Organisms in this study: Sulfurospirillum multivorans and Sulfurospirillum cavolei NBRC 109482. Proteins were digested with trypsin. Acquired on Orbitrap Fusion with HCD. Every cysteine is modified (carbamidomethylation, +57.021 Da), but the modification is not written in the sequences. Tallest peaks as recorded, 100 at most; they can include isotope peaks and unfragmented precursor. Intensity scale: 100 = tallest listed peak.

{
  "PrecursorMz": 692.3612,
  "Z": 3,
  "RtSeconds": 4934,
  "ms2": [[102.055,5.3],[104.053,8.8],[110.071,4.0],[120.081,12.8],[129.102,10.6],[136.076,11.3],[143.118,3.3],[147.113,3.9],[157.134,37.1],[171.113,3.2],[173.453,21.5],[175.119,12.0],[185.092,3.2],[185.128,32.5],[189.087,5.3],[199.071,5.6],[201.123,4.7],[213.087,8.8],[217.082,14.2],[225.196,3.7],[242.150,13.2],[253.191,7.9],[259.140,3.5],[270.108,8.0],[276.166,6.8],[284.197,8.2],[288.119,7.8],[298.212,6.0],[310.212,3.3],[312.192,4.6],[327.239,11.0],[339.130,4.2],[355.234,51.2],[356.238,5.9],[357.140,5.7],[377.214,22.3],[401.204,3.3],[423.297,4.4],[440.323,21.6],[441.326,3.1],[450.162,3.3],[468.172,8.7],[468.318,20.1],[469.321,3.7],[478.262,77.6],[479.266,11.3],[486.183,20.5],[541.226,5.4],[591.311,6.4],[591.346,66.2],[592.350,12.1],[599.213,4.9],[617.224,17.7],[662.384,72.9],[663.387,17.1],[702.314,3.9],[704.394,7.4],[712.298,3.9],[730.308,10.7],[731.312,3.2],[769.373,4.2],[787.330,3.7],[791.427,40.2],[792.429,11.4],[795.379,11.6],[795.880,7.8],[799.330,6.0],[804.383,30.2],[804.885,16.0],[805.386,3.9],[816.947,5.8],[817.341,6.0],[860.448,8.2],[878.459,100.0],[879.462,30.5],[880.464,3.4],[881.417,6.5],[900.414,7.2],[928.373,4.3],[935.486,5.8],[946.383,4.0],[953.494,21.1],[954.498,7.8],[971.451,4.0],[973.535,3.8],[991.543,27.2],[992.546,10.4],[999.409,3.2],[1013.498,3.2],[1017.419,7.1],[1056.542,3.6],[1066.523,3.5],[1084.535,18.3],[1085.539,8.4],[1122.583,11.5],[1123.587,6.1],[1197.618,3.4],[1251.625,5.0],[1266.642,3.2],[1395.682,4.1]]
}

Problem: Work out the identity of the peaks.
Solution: 175.119 y(1) +R | 276.166 y(2) +T | 377.214 y(3) +T | 478.262 y(4) +T | 591.346 y(5) +I | 662.384 y(6) +A | 791.427 y(7) +E | 878.459 y(8) +S | 991.543 y(9) +L | 1122.583 y(10) +M | 1251.625 y(11) +E | 1395.682 y(13) +GS | 804.383 y(15)++ +PD | 185.128 b(2) +AI | 298.212 b(3) +L | 355.234 b(4) +G | 468.318 b(5) +L | 953.494 b(10) | 1084.535 b(11) +M | 1197.618 b(12) +L | 259.140 y(2)-NH3 | 860.448 y(8)-H2O | 973.535 y(9)-H2O | 795.379 y(15)-H2O++ | 935.486 b(10)-H2O | 1066.523 b(11)-H2O | 1266.642 b(13)-H2O | 157.134 a(2) | 327.239 a(4) | 440.323 a(5) | 1056.542 a(11) | 143.118 internal LG-CO | 171.113 internal LG | 185.092 internal PD-CO | 189.087 internal SE-CO | 199.071 internal SE-H2O | 201.123 internal LS | 213.087 internal PD | 217.082 internal SE | 270.108 internal PDG | 284.197 internal ILG | 288.119 internal SEA | 357.140 internal PDGS | 401.204 internal LSEA | 486.183 internal PDGSE | 617.224 internal PDGSEM | 102.055 immonium E | 104.053 immonium M | 356.238 b(4) isotope | 441.326 a(5) isotope | 469.321 b(5) isotope | 479.266 y(4) isotope | 592.350 y(5) isotope | 663.387 y(6) isotope | 792.429 y(7) isotope | 795.880 y(15)-H2O++ isotope | 804.885 y(15)++ isotope | 805.386 y(15)++ 2nd isotope | 879.462 y(8) isotope | 880.464 y(8) 2nd isotope | 954.498 b(10) isotope | 992.546 y(9) isotope | 1085.539 b(11) isotope | 1123.587 y(10) isotope

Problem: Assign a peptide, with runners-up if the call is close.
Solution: AILGLPDGSEMLSEAITTTR - near certain

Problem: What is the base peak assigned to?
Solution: m/z 878.459 is assigned as y(8), that is, the last 8 residues (SEAITTTR), charge 1+.

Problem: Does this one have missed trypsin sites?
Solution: The peptide contains none.

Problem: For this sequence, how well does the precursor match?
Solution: Theory gives m/z 692.3612; the error is then +0.1 ppm.

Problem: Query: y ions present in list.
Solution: y1, y2, y3, y4, y5, y6, y7, y8, y9, y10, y11, y13 and y15.